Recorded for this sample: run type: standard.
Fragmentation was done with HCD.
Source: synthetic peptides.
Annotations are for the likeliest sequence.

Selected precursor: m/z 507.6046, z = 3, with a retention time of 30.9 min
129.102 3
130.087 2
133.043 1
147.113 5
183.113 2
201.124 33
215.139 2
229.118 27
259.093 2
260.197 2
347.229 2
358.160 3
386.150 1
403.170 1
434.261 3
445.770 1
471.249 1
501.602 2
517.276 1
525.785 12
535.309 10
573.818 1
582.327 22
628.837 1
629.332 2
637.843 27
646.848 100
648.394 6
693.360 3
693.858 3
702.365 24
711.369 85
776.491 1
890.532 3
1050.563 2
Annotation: y1-H2O (129.10), y1-NH3 (130.09), imm. C(cam) (133.04), y1 (147.11), a2 (201.12), internal IT (215.14), b2 (229.12), internal EE (259.09), y2 (260.20), y3 (347.23), b3 (358.16), y4 (434.26), y8++ (445.77), b4 (471.25), prec-H2O+++ (501.60), y9-NH3++ (517.28), y9++ (525.79), y5 (535.31), y10-NH3++ (573.82), y10++ (582.33), y11-H2O++ (637.84), y11++ (646.85), y6 (648.39), y12-H2O++ (702.37), y12++ (711.37), y7 (776.49), y8 (890.53), y9 (1050.56)
Shortlist: {"VEELC[Carbamidomethyl]NKITSSLK": "99%"}
Modified residues: carbamidomethylation on C5 | Theoretical neutral mass: 1519.7916 Da | Mass error: +0.2 ppm | Bonds covered: 12 of 12